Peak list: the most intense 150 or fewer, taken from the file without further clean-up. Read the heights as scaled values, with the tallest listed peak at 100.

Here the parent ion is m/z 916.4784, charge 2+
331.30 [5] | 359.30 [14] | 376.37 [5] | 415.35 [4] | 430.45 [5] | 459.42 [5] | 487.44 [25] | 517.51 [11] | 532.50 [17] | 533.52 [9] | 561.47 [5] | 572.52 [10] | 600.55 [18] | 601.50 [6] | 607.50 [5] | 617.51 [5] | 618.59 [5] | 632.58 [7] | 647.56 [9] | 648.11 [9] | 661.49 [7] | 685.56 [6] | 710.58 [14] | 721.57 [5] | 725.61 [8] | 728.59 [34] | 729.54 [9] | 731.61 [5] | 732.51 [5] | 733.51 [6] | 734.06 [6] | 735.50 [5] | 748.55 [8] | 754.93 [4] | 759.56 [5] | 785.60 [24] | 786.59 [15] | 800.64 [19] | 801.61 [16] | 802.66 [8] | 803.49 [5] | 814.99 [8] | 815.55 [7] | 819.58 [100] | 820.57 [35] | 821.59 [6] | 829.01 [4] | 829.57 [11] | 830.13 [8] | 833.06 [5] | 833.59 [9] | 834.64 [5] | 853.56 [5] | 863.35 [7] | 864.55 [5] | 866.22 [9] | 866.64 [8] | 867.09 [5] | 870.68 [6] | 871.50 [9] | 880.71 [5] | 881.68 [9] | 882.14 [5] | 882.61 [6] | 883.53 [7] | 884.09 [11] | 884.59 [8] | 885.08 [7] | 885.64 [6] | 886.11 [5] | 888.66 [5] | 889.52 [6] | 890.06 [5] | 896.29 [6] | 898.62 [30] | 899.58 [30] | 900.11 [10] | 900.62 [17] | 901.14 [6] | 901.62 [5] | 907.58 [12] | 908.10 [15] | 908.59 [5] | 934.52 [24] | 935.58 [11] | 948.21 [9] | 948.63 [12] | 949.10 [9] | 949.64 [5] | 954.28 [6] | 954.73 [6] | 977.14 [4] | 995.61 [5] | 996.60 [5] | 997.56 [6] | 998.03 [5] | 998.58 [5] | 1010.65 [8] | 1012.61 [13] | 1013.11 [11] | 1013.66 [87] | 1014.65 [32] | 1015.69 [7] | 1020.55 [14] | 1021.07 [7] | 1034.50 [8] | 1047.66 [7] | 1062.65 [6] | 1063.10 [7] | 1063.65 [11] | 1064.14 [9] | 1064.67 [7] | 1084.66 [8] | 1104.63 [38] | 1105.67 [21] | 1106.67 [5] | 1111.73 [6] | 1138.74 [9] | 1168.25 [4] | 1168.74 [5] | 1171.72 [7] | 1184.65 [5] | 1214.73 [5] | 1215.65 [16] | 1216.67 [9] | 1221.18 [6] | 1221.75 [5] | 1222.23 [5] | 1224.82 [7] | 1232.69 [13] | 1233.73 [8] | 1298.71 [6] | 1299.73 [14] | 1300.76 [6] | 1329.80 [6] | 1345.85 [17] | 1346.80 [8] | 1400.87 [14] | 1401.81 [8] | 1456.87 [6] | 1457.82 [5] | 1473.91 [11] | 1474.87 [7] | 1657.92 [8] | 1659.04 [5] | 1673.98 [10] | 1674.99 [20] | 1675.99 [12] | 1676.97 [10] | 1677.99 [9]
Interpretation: [TMT6plex]-EQLQGIN[Deamidated]ASSAAWAR (firm)
Mods: a TMT 6/10/11-plex tag on the N-terminus and deamidation on N7 | Explained intensity: 48% | Cleavages seen: 12 of 14 | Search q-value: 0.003
What each peak is: 819.58: y8; 1013.66: b7; 1104.63: y11; 820.57: y8 isotope; 728.59: b4; 1014.65: b7 isotope; 898.62: b6; 487.44: b2; 934.52: y9; 785.60: b5; 1105.67: y11 isotope; 600.55: b3; 1345.85: y13; 786.59: b5 isotope; 1400.87: b12; 359.30: b1; 710.58: b4-H2O; 1232.69: y12; 907.58: precursor-H2O++; 1473.91: y14; 935.58: y9 isotope; 572.52: a3; 729.54: b4 isotope; 881.68: b6-NH3; 1657.92: b14; 1084.66: b8; 1346.80: y13 isotope; 1401.81: b12 isotope; 748.55: y7; 1233.73: y12 isotope; 1047.66: y10; 1474.87: y14 isotope; 661.49: y6; 1171.72: b9; 870.68: a6; 601.50: b3 isotope; 1456.87: y14-NH3; 1329.80: b11; 1457.82: y14-NH3 isotope; 996.60: b7-NH3; 1214.73: y12-H2O; 1659.04: b14 isotope; 331.30: a1; 459.42: a2; 880.71: b6-H2O; 995.61: b7-H2O; 415.35: y3-NH3

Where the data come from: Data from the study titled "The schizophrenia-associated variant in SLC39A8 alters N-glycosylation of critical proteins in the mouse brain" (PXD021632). The sample: organism: Mus musculus; material: cerebral cortex; time: adult; extract: N-glycopeptides (HILIC and multi-lectin enrichment, PNGase F deglycosylated); fraction: 8. Cleaved with trypsin. Mass spectrometer: Orbitrap Fusion Lumos. Fragmentation method: CID. Fragment masses are of low resolution, good to about 0.5 m/z.